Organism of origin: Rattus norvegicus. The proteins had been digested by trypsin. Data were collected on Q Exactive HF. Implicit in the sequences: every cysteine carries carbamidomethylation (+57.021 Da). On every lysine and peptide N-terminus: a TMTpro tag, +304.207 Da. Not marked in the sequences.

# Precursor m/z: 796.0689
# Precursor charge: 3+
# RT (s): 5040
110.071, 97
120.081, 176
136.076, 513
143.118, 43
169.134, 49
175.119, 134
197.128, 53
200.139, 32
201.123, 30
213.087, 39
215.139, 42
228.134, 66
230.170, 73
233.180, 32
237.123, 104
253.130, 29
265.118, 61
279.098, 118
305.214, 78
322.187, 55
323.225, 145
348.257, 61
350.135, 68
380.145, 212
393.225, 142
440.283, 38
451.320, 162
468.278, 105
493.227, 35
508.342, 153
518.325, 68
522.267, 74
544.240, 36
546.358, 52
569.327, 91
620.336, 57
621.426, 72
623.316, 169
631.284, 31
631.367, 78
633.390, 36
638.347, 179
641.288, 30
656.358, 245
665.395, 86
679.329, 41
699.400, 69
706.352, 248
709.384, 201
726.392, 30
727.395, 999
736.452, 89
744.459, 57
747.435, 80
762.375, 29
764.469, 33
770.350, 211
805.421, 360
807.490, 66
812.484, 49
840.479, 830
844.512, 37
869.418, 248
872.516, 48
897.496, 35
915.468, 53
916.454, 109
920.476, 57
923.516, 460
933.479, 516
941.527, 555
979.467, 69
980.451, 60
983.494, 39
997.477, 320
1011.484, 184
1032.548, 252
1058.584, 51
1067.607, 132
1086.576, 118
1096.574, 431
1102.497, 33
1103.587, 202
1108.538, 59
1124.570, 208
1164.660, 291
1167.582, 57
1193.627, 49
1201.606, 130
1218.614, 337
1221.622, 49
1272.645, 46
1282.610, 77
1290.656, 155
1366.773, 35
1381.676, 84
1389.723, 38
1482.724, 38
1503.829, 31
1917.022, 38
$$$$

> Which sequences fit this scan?
1. YTSALTYDAVQVM[+15.9949]TEAFR, almost certain

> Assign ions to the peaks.
b4 727.40
b5 840.48
b6 941.53
y8-CH4SO 933.48
immonium Y 136.08
b6-H2O 923.52
y7-CH4SO 805.42
y11-CH4SO 1218.61
y8 997.48
y9-CH4SO 1032.55
y6-CH4SO 706.35
y7 869.42
b3 656.36
internal TYD 380.15
y6 770.35
y10-CH4SO 1103.59
b4-H2O 709.38
b3-H2O 638.35
immonium F 120.08
y5 623.32
b9 1290.66
y3 393.23
y1 175.12
b8-H2O 1201.61
internal YD 279.10
b7-H2O 1086.58
b1 468.28
internal TY-CO 237.12
b2 569.33
y12-CH4SO 1381.68
tag ion 305.21
y11 1282.61
y4 522.27
a4 699.40
y8-H2O 979.47
internal YDA 350.14
internal VQ 228.13
internal TY 265.12
y8-NH3 980.45
y10 1167.58
y2 322.19
internal LT-H2O 197.13
a5 812.48
b9-H2O 1272.65
internal LT 215.14
a1 440.28
b10 1389.72
y13-CH4SO 1482.72
internal LTYD 493.23
internal VQ-CO 200.14